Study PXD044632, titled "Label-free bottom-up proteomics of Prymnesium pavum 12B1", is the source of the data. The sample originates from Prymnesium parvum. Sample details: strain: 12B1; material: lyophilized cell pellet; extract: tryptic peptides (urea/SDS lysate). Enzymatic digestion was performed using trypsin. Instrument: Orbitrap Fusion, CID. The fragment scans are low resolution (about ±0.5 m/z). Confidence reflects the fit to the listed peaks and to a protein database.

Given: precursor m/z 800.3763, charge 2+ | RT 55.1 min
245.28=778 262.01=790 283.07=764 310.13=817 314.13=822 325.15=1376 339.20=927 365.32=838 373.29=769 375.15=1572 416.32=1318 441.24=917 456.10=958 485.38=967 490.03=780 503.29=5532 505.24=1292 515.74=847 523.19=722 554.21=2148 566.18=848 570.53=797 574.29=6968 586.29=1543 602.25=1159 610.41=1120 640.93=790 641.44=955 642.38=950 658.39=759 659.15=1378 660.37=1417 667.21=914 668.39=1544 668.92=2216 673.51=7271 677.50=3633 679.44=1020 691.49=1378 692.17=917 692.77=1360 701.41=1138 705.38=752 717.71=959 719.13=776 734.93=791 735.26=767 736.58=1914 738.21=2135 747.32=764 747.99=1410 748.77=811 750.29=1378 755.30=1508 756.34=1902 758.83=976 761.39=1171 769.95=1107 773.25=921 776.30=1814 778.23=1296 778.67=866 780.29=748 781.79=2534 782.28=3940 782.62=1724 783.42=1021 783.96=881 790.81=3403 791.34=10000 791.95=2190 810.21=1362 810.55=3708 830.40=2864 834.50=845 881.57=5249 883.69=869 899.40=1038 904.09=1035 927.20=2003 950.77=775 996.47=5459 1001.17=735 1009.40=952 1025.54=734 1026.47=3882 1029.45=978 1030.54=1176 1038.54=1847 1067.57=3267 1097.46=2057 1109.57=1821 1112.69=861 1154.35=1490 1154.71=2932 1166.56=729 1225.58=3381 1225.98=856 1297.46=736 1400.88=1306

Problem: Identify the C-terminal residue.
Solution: Arginine, i.e. R.

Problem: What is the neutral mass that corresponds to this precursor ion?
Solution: Applying (m/z − 1.00728) × 2 yields 1598.738 Da.

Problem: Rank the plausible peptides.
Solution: MDQASADAHVASALGR - very strong, 99%

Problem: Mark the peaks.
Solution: b3 = 375.15 | y4 = 416.32 | y9 2+ = 441.24 | y5-H2O = 485.38 | y5 = 503.29 | a5 = 505.24 | y6 = 574.29 | b6-H2O = 586.29 | y7 = 673.51 | y14 2+ = 677.50 | b7-H2O = 701.41 | b7 = 719.13 | y15 2+ = 734.93 | b8-NH3 = 773.25 | parent-H2O 2+ = 791.34 | y8 = 810.55 | y9 = 881.57 | b9 = 927.20 | y10 = 996.47 | b10-NH3 = 1009.40 | b10 = 1026.47 | y11 = 1067.57 | b11 = 1097.46 | y12 = 1154.71 | b12-H2O = 1166.56 | y13 = 1225.58